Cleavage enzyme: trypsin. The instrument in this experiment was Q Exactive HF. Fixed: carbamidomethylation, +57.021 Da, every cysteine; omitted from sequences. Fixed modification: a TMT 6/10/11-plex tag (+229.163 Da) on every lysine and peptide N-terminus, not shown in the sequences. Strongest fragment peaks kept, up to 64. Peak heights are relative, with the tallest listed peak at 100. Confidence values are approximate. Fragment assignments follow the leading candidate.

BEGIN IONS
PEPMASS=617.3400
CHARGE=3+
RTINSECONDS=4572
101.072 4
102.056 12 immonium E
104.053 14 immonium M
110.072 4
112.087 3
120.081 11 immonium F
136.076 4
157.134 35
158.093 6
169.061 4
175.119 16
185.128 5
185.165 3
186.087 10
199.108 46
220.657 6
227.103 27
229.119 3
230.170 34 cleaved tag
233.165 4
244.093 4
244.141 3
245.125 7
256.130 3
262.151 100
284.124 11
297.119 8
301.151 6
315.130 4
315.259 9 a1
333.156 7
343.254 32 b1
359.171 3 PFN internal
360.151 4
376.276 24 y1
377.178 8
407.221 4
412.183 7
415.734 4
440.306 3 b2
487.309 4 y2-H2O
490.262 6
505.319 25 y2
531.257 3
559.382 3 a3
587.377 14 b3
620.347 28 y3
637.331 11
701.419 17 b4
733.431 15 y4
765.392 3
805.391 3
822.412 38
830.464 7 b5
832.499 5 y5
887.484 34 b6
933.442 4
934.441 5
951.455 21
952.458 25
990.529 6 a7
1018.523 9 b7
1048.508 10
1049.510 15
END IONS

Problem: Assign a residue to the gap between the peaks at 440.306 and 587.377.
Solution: Between the peaks lies a gap of 147.071, matching phenylalanine (F), for which the residue mass is 147.068.

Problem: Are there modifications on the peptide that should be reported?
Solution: No, there is none to report.

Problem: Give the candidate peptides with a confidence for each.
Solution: LPFNEGMVLDEK
Probability correct: 0.90

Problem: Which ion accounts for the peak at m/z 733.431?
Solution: The ion y4 gives the peak at m/z 733.431; it corresponds to the last 4 residues (LDEK), charge 1+.

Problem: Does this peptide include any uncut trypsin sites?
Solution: Zero.

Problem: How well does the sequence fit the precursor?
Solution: The theoretical value, m/z 617.3426, yields a relative error of -4.3 ppm.

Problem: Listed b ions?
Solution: b1, b2, b3, b4, b5, b6 and b7.